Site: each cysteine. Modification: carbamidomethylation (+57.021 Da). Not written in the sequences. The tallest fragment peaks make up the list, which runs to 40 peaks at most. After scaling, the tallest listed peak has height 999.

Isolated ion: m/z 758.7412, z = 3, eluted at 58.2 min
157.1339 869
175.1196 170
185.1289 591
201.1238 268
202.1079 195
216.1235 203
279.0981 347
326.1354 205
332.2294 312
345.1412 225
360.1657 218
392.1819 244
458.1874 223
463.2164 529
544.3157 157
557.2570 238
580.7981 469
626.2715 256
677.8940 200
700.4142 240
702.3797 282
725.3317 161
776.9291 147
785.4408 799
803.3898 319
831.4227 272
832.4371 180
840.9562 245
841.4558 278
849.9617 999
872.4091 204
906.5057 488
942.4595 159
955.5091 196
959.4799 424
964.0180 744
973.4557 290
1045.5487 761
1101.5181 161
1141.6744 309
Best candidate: ALYDIESQNVNTLIRPDGKK (confidence 0.99)
Modifications: none
Matched intensity: 64%
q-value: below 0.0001
Protein match: Large ribosomal subunit protein uL23 N-terminal domain-containing protein (Esi_0184_0026, D7FP15)
Protein positions: 103-122
Order not shown by the fragments: A1-L2, S7-Q8, N9-V10, N11-I14, P16-D17, G18-K20
Peak assignments:
157.1339 869 a2
175.1196 170 ?
185.1289 591 b2
201.1238 268 ?
202.1079 195 ?
216.1235 203 ?
279.0981 347 internal YD
326.1354 205 ?
332.2294 312 y3
345.1412 225 internal ESQ
360.1657 218 ?
392.1819 244 internal LYD
458.1874 223 ?
463.2164 529 b4
544.3157 157 y5
557.2570 238 ?
580.7981 469 ?
626.2715 256 ?
677.8940 200 y12 2+
700.4142 240 y6
702.3797 282 ?
725.3317 161 ?
776.9291 147 y14-NH3 2+
785.4408 799 y14 2+
803.3898 319 ?
831.4227 272 ?
832.4371 180 ?
840.9562 245 y15-H2O 2+
841.4558 278 y15-NH3 2+
849.9617 999 y15 2+
872.4091 204 ?
906.5057 488 y16 2+
942.4595 159 ?
955.5091 196 y17-NH3 2+
959.4799 424 ?
964.0180 744 y17 2+
973.4557 290 ?
1045.5487 761 y18 2+
1101.5181 161 ?
1141.6744 309 y10

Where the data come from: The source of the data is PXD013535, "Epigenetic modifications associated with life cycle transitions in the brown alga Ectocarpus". This one is from Ectocarpus siliculosus. Digestion enzyme: trypsin. Spectra were recorded on Q Exactive HF-X using HCD fragmentation.